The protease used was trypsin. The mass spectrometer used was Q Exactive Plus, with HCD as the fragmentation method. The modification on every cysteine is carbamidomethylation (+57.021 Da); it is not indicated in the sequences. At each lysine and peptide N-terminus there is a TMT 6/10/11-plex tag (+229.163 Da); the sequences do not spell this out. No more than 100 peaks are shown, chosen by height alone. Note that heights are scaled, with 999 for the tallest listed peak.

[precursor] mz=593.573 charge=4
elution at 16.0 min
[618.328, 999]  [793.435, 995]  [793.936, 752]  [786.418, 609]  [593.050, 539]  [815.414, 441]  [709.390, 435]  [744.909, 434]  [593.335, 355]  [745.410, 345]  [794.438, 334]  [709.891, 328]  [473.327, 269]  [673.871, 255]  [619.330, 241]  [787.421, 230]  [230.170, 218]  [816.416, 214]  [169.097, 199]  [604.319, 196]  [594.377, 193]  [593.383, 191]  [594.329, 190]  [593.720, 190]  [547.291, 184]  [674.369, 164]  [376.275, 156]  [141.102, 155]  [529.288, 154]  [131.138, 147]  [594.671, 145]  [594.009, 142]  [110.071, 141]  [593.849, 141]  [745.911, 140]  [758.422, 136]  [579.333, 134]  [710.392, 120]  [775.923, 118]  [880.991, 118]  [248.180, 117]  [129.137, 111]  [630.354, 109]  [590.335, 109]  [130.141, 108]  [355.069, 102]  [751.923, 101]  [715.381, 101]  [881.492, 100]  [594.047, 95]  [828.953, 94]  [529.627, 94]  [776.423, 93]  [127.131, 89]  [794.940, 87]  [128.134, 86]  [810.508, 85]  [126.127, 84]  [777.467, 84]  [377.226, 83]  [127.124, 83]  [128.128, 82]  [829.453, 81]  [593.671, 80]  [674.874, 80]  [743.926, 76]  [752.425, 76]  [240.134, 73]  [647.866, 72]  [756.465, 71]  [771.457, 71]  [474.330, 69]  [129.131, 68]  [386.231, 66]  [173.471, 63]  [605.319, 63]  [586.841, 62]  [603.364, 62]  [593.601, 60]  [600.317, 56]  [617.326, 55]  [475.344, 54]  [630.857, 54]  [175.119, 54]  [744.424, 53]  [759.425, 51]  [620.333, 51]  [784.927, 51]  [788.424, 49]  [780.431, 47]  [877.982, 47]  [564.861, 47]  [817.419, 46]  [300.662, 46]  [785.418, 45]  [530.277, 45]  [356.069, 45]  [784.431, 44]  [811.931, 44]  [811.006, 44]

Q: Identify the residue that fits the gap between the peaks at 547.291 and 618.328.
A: It works out to 71.037, which fits alanine (A) (residue mass 71.037).

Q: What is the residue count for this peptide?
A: 20 residues long.

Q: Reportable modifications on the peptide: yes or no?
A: No, nothing to report.

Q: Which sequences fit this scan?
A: DTTAPAPAASSKPNPFGGAR
Conf.: almost certain, 99%

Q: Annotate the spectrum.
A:
ion	m/z
reporter ion	126.13
reporter ion	127.12
reporter ion	127.13
reporter ion	128.13
reporter ion	128.13
reporter ion	129.13
reporter ion	129.14
reporter ion	130.14
reporter ion	131.14
internal AP-CO	141.10
internal AP	169.10
y1	175.12
tag ion	230.17
internal APA	240.13
y14+++	529.29
y14+++ M+1	529.63
b3	547.29
y9++	586.84
a4	590.34
b4-H2O	600.32
internal ASSK	603.36
y6	604.32
y6 M+1	605.32
b4	618.33
b4 M+1	619.33
b4 M+2	620.33
y10++	630.35
y10++ M+1	630.86
y11++	673.87
y11++ M+1	674.37
y11++ M+2	674.87
y12++	709.39
y12++ M+1	709.89
y12++ M+2	710.39
b5	715.38
y13++	744.91
y13++ M+1	745.41
y13++ M+2	745.91
a6	758.42
a6 M+1	759.43
internal PAASSK	771.46
y14-H2O++	784.43
y14-NH3++	784.93
b6	786.42
b6 M+1	787.42
b6 M+2	788.42
y14++	793.44
y14++ M+1	793.94
y14++ M+2	794.44
y14++ M+3	794.94
y8	815.41
y8 M+1	816.42
y8 M+2	817.42
y15++	828.95
y15++ M+1	829.45